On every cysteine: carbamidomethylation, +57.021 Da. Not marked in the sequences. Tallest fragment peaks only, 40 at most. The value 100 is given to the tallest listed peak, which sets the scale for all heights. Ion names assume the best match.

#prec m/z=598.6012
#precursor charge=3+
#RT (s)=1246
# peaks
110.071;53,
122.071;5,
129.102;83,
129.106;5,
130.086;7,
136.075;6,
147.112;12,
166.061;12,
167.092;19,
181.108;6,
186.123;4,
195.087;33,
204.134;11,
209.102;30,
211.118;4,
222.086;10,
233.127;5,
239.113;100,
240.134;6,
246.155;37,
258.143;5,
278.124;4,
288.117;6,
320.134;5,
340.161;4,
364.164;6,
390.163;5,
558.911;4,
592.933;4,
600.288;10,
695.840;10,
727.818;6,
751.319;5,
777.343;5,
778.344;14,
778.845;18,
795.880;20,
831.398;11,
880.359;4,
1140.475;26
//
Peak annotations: [(110.071, "immonium H"), (129.102, "y1-18"), (130.086, "y1-17"), (136.075, "immonium Y"), (147.112, "y1"), (186.123, "y2-18"), (204.134, "y2"), (211.118, "a2"), (239.113, "b2"), (240.134, "int(EK-18)"), (258.143, "int(EK)"), (288.117, "int(TGE)"), (340.161, "b3"), (364.164, "y3"), (390.163, "int(PYE)"), (727.818, "y12^2+"), (751.319, "y6"), (778.344, "y13^2+"), (778.845, "y13^2+ isotope"), (880.359, "y7"), (1140.475, "y9")]
Peptide call: THTGEKPYECNLCGK 0.35 / THTGEKPYECQVCGK 0.30 / THTGEKPYECVQCGK 0.20 / THTGEKPYICNECGK 0.05
Measured neutral mass: 1792.782 Da

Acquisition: Sample species: Homo sapiens. Sample conditions: method: strong cation exchange fractionation; extract: strong cation exchange peptide fraction; fraction: SCX fraction X. Proteins were cut into peptides with trypsin. Fragmented by HCD.